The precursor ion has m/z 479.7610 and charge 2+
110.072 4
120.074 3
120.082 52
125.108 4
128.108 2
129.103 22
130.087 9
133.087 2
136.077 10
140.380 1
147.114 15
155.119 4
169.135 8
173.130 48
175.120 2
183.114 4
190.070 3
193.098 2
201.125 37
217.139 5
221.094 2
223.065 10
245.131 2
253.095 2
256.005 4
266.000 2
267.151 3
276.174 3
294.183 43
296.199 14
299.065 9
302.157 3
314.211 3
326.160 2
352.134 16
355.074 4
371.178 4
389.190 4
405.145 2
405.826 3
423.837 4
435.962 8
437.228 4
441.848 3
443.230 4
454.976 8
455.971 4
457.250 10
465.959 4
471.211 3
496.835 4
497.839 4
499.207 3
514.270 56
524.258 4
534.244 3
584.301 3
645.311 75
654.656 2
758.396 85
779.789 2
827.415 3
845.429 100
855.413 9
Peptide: LSLMGYFK
Estimated confidence: very high
Competing matches: none in contention
Calculated mass: 957.4994 Da
Precursor error: +8.4 ppm
Backbone bonds with an ion: 7 of 7
Protein match: Multiple inositol polyphosphate phosphatase 1 (MINPP1, Q9UNW1)
Location: 378-385
Order not shown by the fragments: none
Marked peaks:
110.072 4 ?
120.074 3 ?
120.082 52 F immonium
125.108 4 ?
128.108 2 ?
129.103 22 y1-H2O
130.087 9 y1-NH3
133.087 2 ?
136.077 10 Y immonium
140.380 1 ?
147.114 15 y1
155.119 4 ?
169.135 8 ?
173.130 48 a2
175.120 2 ?
183.114 4 b2-H2O
190.070 3 ?
193.098 2 internal GY-CO
201.125 37 b2
217.139 5 internal LM-CO
221.094 2 internal GY
223.065 10 ?
245.131 2 internal LM
253.095 2 ?
256.005 4 ?
266.000 2 ?
267.151 3 ?
276.174 3 y2-H2O
294.183 43 y2
296.199 14 b3-H2O
299.065 9 ?
302.157 3 internal LMG
314.211 3 b3
326.160 2 ?
352.134 16 internal MGY
355.074 4 ?
371.178 4 ?
389.190 4 internal SLMG
405.145 2 ?
405.826 3 ?
423.837 4 ?
435.962 8 ?
437.228 4 ?
441.848 3 ?
443.230 4 ?
454.976 8 ?
455.971 4 ?
457.250 10 y3
465.959 4 ?
471.211 3 ?
496.835 4 ?
497.839 4 ?
499.207 3 internal MGYF
514.270 56 y4
524.258 4 ?
534.244 3 ?
584.301 3 ?
645.311 75 y5
654.656 2 ?
758.396 85 y6
779.789 2 ?
827.415 3 y7-H2O
845.429 100 y7
855.413 9 ?

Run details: Species of origin: Homo sapiens. Frag. method: HCD.